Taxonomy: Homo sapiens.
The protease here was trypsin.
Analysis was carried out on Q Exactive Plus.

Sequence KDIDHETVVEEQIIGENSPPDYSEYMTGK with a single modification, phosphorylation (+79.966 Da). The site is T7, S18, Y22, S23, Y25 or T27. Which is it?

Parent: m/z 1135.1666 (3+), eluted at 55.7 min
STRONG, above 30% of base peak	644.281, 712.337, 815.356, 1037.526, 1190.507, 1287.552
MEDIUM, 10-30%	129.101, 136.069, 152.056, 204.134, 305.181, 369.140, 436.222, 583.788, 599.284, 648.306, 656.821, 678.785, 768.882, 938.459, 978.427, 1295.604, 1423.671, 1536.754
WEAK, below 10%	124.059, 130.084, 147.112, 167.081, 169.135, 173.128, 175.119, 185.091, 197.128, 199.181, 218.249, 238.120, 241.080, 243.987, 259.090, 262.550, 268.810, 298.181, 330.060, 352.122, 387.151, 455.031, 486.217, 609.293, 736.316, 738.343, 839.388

Ion(s) y11(2+) at 644.281, y10 at 1190.507 and y11 at 1287.552: match for S18, no match for Y22. Compatible with y11(2+) at 644.281, y10 at 1190.507 and y11 at 1287.552: S18. Not compatible: S23. Ion(s) y11(2+) at 644.281, y10 at 1190.507 and y11 at 1287.552: match for S18, no match for Y25. S18 carries the modification: KDIDHETVVEEQIIGENS[Phospho]PPDYSEYMTGK.

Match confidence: 99%
Interpreted peaks: 129.101 = y1-H2O, 130.084 = y1-NH3, 147.112 = y1, 204.134 = y2, 241.080 = int(EE-H2O), 259.090 = int(EE), 305.181 = y3, 369.140 = int(EEQ-H2O), 387.151 = int(EEQ), 436.222 = y4, 486.217 = int(VEEQ), 583.788 = b10(2+), 599.284 = y5, 609.293 = b5, 644.281 = y11(2+), 648.306 = b11(2+), 678.785 = y12-H3PO4(2+), 712.337 = b12(2+), 738.343 = b6, 768.882 = b13(2+), 815.356 = y7, 839.388 = b7, 938.459 = b8, 978.427 = y8, 1037.526 = b9, 1190.507 = y10, 1287.552 = y11, 1295.604 = b11, 1423.671 = b12, 1536.754 = b13